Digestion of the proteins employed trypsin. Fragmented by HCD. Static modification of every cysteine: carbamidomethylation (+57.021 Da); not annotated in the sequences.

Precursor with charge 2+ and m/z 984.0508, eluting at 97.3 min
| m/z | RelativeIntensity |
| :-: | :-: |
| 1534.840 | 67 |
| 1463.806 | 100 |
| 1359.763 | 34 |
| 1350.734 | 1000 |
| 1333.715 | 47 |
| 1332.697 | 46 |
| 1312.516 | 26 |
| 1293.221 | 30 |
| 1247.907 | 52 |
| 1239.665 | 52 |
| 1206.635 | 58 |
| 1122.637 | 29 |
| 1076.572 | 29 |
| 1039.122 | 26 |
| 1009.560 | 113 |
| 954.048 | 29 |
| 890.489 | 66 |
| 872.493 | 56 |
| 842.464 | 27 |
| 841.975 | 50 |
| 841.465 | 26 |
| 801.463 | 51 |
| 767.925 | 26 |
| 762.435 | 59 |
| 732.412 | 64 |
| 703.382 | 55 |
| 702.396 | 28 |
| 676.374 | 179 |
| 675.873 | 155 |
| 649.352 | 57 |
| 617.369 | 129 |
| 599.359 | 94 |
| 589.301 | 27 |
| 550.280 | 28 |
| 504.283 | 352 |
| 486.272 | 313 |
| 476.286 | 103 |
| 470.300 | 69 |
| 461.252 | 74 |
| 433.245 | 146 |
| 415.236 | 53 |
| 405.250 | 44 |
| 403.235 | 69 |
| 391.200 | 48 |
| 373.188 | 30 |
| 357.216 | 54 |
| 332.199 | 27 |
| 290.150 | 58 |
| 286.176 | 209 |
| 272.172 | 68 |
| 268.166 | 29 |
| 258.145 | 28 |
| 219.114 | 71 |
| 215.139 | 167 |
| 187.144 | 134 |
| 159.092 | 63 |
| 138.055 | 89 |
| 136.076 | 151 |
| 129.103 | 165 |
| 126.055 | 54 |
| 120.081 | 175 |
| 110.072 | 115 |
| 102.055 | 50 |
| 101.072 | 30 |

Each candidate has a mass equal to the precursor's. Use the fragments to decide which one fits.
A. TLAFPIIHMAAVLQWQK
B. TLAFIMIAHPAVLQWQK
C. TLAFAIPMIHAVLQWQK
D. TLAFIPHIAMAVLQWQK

Result: C, TLAFAIPMIHAVLQWQK. The b and y ion matches total 11 for A, 11 for B, 19 for C and 11 for D.

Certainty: very strong, 99%
Peak annotations: 101.072 -> imm(Q) | 110.072 -> imm(H) | 120.081 -> imm(F) | 129.103 -> y1-H2O | 159.092 -> imm(W) | 187.144 -> a2 | 215.139 -> b2 | 219.114 -> internal-AF | 258.145 -> y2-NH3 | 268.166 -> b3-H2O | 286.176 -> b3 | 290.150 -> internal-AFA | 332.199 -> internal-LAF | 403.235 -> internal-LAFA | 405.250 -> a4 | 415.236 -> b4-H2O | 433.245 -> b4 | 461.252 -> y3 | 476.286 -> a5 | 486.272 -> b5-H2O | 504.283 -> b5 | 550.280 -> internal-PMIHA | 589.301 -> y4 | 599.359 -> b6-H2O | 617.369 -> b6 | 649.352 -> internal-PMIHAV | 675.873 -> y11++ | 676.374 -> y11++ M+1 | 702.396 -> y5 | 732.412 -> y12++ | 767.925 -> y13++ | 801.463 -> y6 | 841.465 -> y14++ | 872.493 -> y7 | 1009.560 -> y8 | 1122.637 -> y9 | 1333.715 -> y11-NH3 | 1350.734 -> y11 | 1463.806 -> y12 | 1534.840 -> y13